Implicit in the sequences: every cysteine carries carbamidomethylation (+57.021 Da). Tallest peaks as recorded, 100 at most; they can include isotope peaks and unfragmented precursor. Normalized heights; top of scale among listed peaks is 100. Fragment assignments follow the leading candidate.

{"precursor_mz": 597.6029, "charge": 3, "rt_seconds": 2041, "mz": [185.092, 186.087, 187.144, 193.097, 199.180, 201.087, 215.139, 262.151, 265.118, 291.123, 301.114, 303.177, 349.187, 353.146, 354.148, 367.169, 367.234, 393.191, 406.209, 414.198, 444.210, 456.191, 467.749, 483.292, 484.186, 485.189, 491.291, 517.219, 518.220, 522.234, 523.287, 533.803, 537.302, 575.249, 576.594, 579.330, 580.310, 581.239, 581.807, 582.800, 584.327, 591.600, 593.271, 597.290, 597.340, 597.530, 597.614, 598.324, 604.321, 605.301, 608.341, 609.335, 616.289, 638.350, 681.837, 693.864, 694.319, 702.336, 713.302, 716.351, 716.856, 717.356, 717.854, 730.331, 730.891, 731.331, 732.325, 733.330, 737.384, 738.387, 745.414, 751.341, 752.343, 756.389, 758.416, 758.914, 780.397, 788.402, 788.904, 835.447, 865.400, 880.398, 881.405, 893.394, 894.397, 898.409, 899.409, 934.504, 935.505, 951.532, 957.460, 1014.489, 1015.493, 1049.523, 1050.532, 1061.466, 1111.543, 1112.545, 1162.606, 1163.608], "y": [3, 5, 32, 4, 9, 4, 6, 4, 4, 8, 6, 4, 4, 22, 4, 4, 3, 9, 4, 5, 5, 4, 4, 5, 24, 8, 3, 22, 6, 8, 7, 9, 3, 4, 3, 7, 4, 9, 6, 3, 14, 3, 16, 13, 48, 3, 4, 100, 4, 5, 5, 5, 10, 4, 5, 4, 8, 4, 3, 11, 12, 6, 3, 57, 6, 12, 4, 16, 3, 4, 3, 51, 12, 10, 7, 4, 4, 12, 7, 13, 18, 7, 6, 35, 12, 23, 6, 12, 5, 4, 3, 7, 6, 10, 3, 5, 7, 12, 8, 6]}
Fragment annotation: 262.151 = y2 | 367.169 = y7-18^2 | 393.191 = y3 | 517.219 = b4 | 518.220 = b4 M+1 | 522.234 = y4 | 591.600 = precursor-18^3 | 593.271 = y5 | 616.289 = b5 | 694.319 = y6 | 702.336 = a6 | 713.302 = b6-17 | 730.331 = b6 | 731.331 = b6 M+1 | 733.330 = y7-18 | 751.341 = y7 | 752.343 = y7 M+1 | 865.400 = a7 | 880.398 = y8-18 | 881.405 = y8-18 M+1 | 893.394 = b7 | 894.397 = b7 M+1 | 898.409 = y8 | 899.409 = y8 M+1 | 1061.466 = y9
Peptide: RNMDVNYFGTAEMSR
Match probability: 0.99
Elemental formula: C74H115N23O25S2 | Calculated mass: 1789.7876 Da | Matched intensity: 36% | Backbone bonds with an ion: 10 of 14 | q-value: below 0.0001 | Protein's organism: Chaetomium thermophilum | Observed mass: 1789.787 Da | Stretches of unproven order: R1-D4, S14-R15

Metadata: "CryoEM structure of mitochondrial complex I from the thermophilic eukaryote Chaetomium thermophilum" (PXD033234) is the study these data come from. This sample is of Thermochaetoides thermophila origin. Sample conditions: material: purified mitochondrial complex I. The digestion used trypsin. Spectra were acquired by HCD fragmentation; the instrument was Orbitrap Fusion Lumos.